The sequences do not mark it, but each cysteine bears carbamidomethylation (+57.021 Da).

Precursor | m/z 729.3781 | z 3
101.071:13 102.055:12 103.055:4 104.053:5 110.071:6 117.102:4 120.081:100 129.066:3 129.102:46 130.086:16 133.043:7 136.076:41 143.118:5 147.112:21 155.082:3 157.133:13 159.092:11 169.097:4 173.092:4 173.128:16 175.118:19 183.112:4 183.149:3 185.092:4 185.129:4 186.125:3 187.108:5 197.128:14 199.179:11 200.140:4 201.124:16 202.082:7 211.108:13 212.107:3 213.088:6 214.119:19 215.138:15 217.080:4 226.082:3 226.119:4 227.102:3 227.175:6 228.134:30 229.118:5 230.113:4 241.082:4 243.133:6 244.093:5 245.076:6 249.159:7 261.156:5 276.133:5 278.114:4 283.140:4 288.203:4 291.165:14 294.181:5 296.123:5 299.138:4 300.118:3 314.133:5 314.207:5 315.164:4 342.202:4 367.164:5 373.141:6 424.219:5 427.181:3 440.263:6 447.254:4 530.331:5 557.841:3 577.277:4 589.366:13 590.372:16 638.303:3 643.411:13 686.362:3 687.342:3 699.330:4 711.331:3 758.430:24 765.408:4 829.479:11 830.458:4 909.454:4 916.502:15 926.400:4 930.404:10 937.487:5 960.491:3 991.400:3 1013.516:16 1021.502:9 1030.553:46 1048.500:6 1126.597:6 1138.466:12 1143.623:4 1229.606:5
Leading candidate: VNEETDEILINSADIEILR, confident
Theoretical neutral mass: 2185.1114 Da | Error: +0.5 ppm | Bonds covered: 11 of 18 | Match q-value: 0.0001 | From protein: Aminopeptidase (TRIADDRAFT_22803, B3RRX5) | Position in protein: 44-62 | Measured neutral mass: 2185.112 Da
Identified fragments:
- 102.055: imm E
- 175.118: y1
- 186.125: a2
- 214.119: b2
- 288.203: y2
- 315.164: a3
- 530.331: y4
- 643.411: y5
- 758.430: y6
- 829.479: y7
- 916.502: y8
- 930.404: b8
- 1013.516: y9-NH3
- 1030.553: y9
- 1126.597: y10-NH3
- 1143.623: y10

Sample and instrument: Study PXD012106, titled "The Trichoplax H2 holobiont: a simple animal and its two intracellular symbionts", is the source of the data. Biological source: Trichoplax sp. H2. Proteins were proteolysed with trypsin. The peptide ions were fragmented by HCD; the mass spectrometer was Q Exactive.